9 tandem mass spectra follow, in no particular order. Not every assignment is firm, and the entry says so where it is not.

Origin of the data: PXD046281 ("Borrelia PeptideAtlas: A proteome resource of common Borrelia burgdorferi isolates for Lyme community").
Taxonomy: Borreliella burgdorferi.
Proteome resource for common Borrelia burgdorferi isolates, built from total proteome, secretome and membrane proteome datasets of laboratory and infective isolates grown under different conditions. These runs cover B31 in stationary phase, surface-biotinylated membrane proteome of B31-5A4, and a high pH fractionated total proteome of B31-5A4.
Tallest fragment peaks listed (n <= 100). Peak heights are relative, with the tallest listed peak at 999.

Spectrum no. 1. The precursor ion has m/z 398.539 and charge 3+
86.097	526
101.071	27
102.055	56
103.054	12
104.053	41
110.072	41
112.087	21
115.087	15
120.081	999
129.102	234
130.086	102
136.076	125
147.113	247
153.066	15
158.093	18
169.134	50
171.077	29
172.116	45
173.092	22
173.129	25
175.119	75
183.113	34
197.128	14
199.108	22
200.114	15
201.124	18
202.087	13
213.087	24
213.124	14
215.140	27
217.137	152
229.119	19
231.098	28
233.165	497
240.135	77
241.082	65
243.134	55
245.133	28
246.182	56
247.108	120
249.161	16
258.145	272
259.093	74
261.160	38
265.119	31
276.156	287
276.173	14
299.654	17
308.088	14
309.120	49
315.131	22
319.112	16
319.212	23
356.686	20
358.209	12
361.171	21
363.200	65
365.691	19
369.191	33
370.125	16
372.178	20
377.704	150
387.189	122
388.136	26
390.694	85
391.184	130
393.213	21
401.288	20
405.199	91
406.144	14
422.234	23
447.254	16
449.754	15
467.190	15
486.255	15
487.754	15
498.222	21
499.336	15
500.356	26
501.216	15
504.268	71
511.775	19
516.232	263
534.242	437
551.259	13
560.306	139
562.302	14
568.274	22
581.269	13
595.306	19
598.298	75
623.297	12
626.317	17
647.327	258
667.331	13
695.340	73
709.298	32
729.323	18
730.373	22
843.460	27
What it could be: unassigned

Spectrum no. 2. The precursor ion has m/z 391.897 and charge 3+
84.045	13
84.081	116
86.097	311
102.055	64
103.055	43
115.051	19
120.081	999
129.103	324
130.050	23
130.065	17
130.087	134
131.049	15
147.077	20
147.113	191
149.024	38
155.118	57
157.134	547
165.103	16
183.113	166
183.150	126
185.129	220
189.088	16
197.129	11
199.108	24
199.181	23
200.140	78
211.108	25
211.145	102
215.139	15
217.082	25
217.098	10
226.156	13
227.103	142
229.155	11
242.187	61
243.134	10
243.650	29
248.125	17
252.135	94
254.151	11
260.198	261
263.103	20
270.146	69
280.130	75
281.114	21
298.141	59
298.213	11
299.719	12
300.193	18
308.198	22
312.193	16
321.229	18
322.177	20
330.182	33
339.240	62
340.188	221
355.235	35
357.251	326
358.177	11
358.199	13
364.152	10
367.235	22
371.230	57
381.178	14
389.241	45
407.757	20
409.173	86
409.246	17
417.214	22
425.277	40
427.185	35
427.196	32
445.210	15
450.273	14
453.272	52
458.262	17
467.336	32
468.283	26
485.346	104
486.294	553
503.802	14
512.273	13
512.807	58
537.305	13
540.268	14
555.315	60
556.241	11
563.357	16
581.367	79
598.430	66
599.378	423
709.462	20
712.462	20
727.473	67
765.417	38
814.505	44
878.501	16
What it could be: unassigned

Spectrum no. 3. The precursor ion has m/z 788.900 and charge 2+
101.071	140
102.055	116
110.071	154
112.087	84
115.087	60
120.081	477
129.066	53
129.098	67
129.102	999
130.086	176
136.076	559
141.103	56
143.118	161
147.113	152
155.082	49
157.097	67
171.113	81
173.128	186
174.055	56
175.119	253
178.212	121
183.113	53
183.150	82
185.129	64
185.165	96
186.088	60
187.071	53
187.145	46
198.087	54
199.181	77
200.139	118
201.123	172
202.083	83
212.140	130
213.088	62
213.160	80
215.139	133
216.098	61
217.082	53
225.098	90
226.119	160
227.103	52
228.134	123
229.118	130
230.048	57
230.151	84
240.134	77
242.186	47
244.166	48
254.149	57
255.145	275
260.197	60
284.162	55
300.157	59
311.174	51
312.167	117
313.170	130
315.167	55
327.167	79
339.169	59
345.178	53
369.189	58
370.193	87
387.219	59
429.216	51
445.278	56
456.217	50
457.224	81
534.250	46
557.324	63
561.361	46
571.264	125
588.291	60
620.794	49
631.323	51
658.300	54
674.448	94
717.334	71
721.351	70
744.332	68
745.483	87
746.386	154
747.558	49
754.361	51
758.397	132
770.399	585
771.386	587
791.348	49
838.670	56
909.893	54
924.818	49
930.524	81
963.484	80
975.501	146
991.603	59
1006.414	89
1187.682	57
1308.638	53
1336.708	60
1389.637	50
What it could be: unidentified

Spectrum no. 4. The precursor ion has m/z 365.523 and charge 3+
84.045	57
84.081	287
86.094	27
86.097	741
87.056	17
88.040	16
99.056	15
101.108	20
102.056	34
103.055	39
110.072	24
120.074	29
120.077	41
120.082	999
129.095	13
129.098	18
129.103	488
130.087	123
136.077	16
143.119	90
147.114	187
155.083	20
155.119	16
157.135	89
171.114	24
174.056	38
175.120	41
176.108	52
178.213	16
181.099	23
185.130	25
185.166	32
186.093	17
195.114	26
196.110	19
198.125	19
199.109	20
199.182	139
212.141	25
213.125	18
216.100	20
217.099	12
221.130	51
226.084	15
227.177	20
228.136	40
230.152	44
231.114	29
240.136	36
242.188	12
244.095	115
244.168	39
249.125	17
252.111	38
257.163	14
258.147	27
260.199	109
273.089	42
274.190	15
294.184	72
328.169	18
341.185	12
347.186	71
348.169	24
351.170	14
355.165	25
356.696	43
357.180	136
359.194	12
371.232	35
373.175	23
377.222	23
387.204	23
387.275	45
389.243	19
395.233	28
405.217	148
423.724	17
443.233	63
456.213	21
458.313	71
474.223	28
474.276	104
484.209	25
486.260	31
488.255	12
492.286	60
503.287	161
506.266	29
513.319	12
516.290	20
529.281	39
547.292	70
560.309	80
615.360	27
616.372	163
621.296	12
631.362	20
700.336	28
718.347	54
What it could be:
#1 KSDM[+15.9949]ENLLK with an M+1 precursor (90%)
Modified residues: oxidation on M4 | Theoretical neutral mass: 1092.5485 Da
Annotation: 84.045 immonium E-H2O; 84.081 immonium K-NH3; 86.097 immonium L/I; 87.056 immonium N; 88.040 immonium D; 101.108 a1; 102.056 immonium E; 129.103 y1-H2O; 130.087 y1-NH3; 147.114 y1; 198.125 b2-H2O; 199.109 b2-NH3; 242.188 y2-H2O; 244.168 y4^2+; 260.199 y2; 357.180 int(ENL); 547.292 precursor^2+; 616.372 y5

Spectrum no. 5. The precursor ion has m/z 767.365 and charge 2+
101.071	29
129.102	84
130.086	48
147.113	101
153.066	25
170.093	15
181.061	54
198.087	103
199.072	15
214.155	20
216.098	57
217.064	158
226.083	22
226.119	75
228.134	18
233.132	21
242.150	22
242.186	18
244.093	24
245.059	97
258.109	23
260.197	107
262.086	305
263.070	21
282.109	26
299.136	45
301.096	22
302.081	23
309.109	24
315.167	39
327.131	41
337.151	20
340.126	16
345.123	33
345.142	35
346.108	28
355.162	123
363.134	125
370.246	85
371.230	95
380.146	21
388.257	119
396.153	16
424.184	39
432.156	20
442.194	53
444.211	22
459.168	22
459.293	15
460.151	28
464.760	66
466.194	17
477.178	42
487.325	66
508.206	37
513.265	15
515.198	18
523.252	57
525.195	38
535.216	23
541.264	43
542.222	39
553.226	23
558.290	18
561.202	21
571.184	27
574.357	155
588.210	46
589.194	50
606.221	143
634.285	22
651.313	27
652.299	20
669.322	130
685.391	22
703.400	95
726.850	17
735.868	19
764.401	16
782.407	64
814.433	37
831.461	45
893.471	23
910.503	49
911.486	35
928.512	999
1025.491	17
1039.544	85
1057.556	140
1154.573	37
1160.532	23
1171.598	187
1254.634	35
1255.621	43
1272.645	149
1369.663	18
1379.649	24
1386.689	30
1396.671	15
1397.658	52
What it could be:
#1 M[+15.9949]NTNEPQESVQIK (99%)
Modified residues: oxidation on M1 | Theoretical neutral mass: 1532.7141 Da
Annotation: 101.071 immonium Q; 129.102 y1-H2O; 130.086 y1-NH3; 147.113 y1; 198.087 b2-CH4SO; 214.155 int(QI-CO); 216.098 int(NT); 226.083 int(NE-H2O); 226.119 int(PQ); 228.134 int(VQ); 242.150 int(QI); 242.186 y2-H2O; 244.093 int(NE); 245.059 b2-NH3; 258.109 int(QE); 260.197 y2; 262.086 b2; 299.136 b3-CH4SO; 315.167 int(SVQ); 327.131 int(TNE-H2O); 337.151 int(EPQ-H2O); 345.123 b3-H2O; 345.142 int(TNE); 346.108 b3-NH3; 355.162 int(EPQ); 363.134 b3; 370.246 y3-H2O; 371.230 y3-NH3; 388.257 y3; 442.194 int(TNEP); 444.211 int(QESV); 459.168 b4-H2O; 460.151 b4-NH3; 464.760 y8^2+; 477.178 b4; 487.325 y4; 541.264 int(PQESV); 542.222 b5-CH4SO; 574.357 y5; 588.210 b5-H2O; 589.194 b5-NH3; 606.221 b5; 669.322 int(PQESVQ); 685.391 y6-H2O; 703.400 y6; 814.433 y7-NH3; 831.461 y7; 910.503 y8-H2O; 911.486 y8-NH3; 928.512 y8; 1039.544 y9-H2O; 1057.556 y9; 1154.573 y10-NH3; 1171.598 y10; 1254.634 y11-H2O; 1255.621 y11-NH3; 1272.645 y11; 1369.663 y12-NH3; 1386.689 y12

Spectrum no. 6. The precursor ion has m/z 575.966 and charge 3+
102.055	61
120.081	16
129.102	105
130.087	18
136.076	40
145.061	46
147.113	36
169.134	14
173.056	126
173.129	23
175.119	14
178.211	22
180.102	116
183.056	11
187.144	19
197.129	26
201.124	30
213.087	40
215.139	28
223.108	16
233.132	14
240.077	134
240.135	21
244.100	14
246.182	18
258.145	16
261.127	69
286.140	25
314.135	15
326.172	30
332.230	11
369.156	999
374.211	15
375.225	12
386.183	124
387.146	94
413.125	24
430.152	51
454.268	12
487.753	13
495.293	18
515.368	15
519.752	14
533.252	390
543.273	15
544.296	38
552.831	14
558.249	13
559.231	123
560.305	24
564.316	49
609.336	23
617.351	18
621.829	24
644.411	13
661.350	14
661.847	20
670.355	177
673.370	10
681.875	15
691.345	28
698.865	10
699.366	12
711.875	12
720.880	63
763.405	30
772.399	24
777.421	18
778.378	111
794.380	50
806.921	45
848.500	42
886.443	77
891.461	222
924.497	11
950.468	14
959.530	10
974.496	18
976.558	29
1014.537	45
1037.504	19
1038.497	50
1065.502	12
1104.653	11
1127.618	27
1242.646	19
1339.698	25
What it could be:
#1 [+42.0106]-EITPDLKNYNYGKK with an M+1 precursor (99%)
Modified residues: acetylation on the N-terminus | Theoretical neutral mass: 1723.8781 Da
Annotation: 102.055 immonium E; 129.102 y1-H2O; 130.087 y1-NH3; 136.076 immonium Y; 147.113 y1; 332.230 y3; 495.293 y4; 564.316 y9^2+; 609.336 y5; 621.829 y10^2+; 661.350 y11-H2O^2+; 661.847 y11-NH3^2+; 670.355 y11^2+; 711.875 y12-H2O^2+; 720.880 y12^2+; 772.399 y6; 777.421 y13^2+; 886.443 y7; 1014.537 y8; 1127.618 y9; 1242.646 y10; 1339.698 y11

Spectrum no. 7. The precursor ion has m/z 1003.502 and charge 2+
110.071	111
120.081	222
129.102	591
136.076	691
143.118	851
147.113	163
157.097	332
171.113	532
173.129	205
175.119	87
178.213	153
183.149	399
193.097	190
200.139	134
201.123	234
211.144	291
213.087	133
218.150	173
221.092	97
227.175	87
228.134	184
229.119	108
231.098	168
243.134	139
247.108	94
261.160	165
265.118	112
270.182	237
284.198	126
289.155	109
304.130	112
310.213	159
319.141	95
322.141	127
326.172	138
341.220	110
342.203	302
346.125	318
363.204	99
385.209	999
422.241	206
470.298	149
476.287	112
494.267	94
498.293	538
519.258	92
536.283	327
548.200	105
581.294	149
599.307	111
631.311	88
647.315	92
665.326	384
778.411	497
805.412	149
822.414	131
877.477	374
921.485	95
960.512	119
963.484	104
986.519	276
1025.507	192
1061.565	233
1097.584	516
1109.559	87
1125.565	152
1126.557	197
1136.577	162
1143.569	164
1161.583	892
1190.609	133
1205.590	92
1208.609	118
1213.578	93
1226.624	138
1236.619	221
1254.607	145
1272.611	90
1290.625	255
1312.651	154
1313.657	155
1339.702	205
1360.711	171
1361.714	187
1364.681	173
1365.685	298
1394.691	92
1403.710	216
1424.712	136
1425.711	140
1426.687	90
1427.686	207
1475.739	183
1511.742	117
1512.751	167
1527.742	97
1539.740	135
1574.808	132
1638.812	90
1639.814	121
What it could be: none found

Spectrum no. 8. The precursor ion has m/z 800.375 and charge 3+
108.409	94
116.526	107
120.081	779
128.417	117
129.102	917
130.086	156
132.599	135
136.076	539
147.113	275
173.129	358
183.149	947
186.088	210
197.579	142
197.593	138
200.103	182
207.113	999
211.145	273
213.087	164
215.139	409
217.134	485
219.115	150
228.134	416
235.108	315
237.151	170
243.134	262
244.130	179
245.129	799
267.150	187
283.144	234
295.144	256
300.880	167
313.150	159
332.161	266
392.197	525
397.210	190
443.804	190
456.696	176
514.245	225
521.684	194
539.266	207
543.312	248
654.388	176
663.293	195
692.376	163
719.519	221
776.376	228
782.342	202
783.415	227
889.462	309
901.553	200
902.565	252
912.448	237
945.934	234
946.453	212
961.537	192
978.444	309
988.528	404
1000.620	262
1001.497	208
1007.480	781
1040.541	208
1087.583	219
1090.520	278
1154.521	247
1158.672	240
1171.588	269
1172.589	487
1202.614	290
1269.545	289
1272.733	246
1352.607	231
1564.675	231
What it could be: unassigned

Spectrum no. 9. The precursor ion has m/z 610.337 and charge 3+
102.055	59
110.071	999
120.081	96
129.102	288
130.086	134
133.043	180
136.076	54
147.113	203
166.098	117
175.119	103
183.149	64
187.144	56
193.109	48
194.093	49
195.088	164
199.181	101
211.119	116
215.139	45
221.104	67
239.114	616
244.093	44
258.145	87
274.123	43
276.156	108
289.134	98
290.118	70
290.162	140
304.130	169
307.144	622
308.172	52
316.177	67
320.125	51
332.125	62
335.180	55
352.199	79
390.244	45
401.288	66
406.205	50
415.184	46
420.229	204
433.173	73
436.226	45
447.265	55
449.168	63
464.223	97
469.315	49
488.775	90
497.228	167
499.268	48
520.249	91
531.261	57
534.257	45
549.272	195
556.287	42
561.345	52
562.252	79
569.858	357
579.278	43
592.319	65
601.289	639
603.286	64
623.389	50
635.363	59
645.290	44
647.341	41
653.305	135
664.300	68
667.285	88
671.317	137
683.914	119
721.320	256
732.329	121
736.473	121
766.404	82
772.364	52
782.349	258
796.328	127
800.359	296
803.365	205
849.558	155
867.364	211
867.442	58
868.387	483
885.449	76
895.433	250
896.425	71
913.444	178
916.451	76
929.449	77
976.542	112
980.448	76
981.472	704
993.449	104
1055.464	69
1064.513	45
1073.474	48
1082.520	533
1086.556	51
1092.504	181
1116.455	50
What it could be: none found